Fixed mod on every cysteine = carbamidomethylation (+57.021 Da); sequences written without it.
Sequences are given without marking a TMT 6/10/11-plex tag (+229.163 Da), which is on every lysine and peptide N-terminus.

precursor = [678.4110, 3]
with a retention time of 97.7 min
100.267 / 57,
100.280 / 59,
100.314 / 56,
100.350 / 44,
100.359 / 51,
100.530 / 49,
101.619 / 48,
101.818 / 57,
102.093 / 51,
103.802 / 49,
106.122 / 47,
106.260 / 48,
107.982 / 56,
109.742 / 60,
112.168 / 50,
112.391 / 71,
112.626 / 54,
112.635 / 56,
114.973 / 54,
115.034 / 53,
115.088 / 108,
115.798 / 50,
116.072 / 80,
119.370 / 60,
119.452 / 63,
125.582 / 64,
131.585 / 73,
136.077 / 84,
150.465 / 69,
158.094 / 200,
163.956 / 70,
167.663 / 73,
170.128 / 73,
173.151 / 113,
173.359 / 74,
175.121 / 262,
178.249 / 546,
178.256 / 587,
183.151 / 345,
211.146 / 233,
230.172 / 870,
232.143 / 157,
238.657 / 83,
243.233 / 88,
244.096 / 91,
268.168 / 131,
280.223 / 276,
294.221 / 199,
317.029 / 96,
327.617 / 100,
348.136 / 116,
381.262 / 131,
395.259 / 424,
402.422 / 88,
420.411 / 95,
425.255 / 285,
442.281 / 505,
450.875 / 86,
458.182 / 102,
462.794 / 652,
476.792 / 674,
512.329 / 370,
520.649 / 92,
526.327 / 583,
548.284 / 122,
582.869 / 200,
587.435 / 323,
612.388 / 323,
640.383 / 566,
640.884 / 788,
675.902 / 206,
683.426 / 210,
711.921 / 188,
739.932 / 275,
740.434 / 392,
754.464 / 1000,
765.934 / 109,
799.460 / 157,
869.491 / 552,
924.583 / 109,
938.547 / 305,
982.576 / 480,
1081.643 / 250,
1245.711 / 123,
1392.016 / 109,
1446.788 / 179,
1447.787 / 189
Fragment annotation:
175.121	y1
232.143	y2
442.281	y4
612.388	y6
683.426	y7
754.464	y8
869.491	y9
982.576	y10
1081.643	y11
1446.788	y13
587.435	b1
294.221	b1 2+
395.259	b2 2+
476.792	b3 2+
526.327	b4 2+
582.869	b5 2+
640.383	b6 2+
675.902	b7 2+
739.932	b9 2+
158.094	y1-NH3
425.255	y4-NH3
924.583	a3
183.151	int(LP-CO)
211.146	int(LP)
268.168	int(GLP)
136.077	immonium Y
230.172	cleaved tag
640.884	b6 2+ 13C
740.434	b9 2+ 13C
1447.787	y13 13C
Top hit: KW[+15.9949]YVIDAAGLPLGR (fairly high, 90%)
Formula: C90[13C]8H155N21[15N]2O23
Theoretical neutral mass: 2032.1875 Da
Precursor error: +11.6 ppm
Intensity explained: 62%
Backbone bonds with an ion: 12 of 13
Organism: Desulfitobacterium hafniense
Observed mass: 2032.211 Da

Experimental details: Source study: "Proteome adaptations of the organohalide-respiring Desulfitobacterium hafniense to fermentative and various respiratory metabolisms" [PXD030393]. Taxonomy: Desulfitobacterium hafniense DCB-2. Experimental condition: strain: DCB-2; material: cells; extract: OFF-Gel peptide fraction; fraction: 11. Digestion: trypsin. The peptide ions were fragmented by HCD; the mass spectrometer was Orbitrap Fusion Lumos.